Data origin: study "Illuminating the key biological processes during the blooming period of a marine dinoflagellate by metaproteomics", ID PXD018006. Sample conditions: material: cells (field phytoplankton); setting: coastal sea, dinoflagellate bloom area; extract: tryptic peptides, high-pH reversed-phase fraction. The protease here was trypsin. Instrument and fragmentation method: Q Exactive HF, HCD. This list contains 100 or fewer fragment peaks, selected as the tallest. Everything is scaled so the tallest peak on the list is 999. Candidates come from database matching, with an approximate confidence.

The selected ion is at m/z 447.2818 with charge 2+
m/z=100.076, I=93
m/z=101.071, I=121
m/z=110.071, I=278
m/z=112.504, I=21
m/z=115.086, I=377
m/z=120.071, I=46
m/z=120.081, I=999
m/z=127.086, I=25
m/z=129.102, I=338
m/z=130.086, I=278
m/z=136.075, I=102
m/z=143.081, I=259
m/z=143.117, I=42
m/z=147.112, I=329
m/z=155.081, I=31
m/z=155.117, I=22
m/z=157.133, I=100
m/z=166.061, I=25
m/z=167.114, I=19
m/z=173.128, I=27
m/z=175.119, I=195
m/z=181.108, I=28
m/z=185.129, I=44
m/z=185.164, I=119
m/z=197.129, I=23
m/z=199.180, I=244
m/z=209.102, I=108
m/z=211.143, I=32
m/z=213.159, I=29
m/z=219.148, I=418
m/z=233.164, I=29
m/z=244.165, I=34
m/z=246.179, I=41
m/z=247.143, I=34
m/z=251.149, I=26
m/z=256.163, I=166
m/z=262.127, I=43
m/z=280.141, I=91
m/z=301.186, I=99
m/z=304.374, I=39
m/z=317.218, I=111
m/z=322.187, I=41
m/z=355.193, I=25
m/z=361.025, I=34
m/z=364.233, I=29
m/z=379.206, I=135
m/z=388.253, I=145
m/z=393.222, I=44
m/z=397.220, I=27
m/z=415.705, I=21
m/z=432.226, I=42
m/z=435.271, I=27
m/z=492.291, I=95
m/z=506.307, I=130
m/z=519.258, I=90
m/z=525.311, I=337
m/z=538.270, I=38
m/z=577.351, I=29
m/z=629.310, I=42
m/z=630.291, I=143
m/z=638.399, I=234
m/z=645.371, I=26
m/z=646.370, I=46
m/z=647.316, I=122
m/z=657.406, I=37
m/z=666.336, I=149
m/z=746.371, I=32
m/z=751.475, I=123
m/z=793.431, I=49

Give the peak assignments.
y1: 147.112
y2: 246.179
y3: 317.218
y4: 388.253
y5: 525.311
y6: 638.399
y7: 751.475
b2: 143.081
b3: 256.163
b5: 506.307
b6: 577.351
y1-H2O: 129.102
y1-NH3: 130.086
a2: 115.086
int HAA: 280.141
int LHA: 322.187
int LLH: 364.233
int HAAV: 379.206
int LHAA: 393.222
int ALLH: 435.271
imm(H): 110.071

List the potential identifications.
AALLHAAVK (firm)

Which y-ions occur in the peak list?
y1, y2, y3, y4, y5, y6 and y7.

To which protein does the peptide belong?
Calcineurin-like phosphoesterase domain-containing protein (PCOR1329_LOCUS47967, A0ABN9UFD0, Prorocentrum cordatum), residues 441 to 449.